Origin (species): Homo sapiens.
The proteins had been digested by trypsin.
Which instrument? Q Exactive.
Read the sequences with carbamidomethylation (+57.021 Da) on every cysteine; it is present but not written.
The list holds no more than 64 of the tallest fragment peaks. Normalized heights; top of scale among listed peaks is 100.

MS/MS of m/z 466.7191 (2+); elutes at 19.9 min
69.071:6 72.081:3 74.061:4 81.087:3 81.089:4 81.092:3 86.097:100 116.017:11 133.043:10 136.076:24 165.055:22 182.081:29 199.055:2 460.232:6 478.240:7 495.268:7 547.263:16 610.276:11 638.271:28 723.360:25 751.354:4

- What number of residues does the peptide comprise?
  Peptide length = 7 residues.

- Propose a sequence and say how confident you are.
  RYGTCIY
Certainty: fairly high, 95%

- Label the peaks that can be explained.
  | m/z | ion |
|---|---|
| 74.061 | immonium T |
| 86.097 | immonium L/I |
| 133.043 | immonium C(cam) |
| 136.076 | immonium Y |
| 182.081 | y1 |
| 460.232 | b4-18 |
| 478.240 | b4 |
| 610.276 | a5 |
| 638.271 | b5 |
| 723.360 | a6 |
| 751.354 | b6 |

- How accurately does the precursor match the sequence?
  The m/z should be 466.7184 in theory, so the error is +1.6 ppm.

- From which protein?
  Neutrophil defensin 3 (DEFA3, P59666), residues 79 to 85; the same sequence is also encoded elsewhere (other genes: 1).

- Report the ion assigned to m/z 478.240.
  At m/z 478.240 the ion is b4, which denotes the first 4 residues (RYGT), charge 1+.